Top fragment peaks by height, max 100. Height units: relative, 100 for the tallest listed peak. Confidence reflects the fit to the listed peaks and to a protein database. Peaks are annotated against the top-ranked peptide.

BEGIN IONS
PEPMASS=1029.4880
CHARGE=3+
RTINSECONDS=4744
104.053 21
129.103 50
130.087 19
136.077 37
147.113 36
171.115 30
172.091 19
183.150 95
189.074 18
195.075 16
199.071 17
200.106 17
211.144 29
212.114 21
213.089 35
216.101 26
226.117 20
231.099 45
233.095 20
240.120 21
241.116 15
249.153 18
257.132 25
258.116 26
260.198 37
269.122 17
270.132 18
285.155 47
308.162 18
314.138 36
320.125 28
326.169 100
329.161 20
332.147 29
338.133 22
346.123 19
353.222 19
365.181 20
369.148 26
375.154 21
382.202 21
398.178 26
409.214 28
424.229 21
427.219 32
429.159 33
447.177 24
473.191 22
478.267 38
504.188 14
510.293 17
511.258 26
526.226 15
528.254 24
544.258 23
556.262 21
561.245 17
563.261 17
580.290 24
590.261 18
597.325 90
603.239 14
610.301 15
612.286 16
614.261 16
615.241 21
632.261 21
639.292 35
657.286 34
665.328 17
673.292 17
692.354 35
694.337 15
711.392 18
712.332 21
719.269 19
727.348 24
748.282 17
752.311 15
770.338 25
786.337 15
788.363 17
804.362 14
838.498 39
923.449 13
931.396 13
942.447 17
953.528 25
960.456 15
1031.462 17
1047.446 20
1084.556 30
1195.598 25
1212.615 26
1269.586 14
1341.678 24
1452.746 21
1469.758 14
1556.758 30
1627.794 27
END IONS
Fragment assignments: 147.113: y1 | 260.198: y2 | 510.293: y4 | 597.325: y5 | 838.498: y7 | 953.528: y8 | 1084.556: y9 | 1212.615: y10 | 1341.678: y11 | 1469.758: y12 | 1556.758: y13 | 1627.794: y14 | 942.447: y17++ | 171.115: b2 | 285.155: b3 | 382.202: b4 | 129.103: y1-H2O | 130.087: y1-NH3 | 580.290: y5-NH3 | 1195.598: y10-NH3 | 365.181: b4-NH3 | 478.267: b5-NH3 | 694.337: b7-NH3 | 923.449: b9-H2O | 269.122: int GNP | 320.125: int SSY-H2O | 326.169: int PLD | 332.147: int TET | 338.133: int SSY | 346.123: int DTE | 427.219: int PLDT | 556.262: int PLDTE | 104.053: Imm-M | 136.077: Imm-Y
Sequence: LGNPLDTETMMGAQASQEQMDKISSYLK [very high, 99%]
Chemical formula: C129H212N34O47S3 | Theoretical neutral mass: 3085.4406 Da | Precursor mass error: +0.5 ppm | Bonds covered: 16 of 27 | From protein: NAD-dependent aldehyde dehydrogenases (Cgl2796, Q8NLZ0) | Position in protein: 331-358 | Organism: Corynebacterium glutamicum | Observed mass: 3085.442 Da | Order not shown by the fragments: L1-G2, L5-M11, G12-Q14, K22-I23, S25-Y26

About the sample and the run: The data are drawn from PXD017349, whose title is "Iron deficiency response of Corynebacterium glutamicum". The sample analysed here came from Corynebacterium glutamicum ATCC 13032. Cells disrupted by bead beating; soluble proteins digested in solution with trypsin; ultrafiltered through a 10 kDa filter; nanoLC-MS/MS shotgun (DDA) and SWATH-MS on a TripleTOF 6600. Sample conditions: strain: ATCC 13032; genotype: wild type; material: cells; medium: glucose minimal medium; time: late exponential phase; treatment: regular iron; dose: 36 µM iron. Digestion of the proteins employed trypsin. MS/MS acquired on TripleTOF 6600.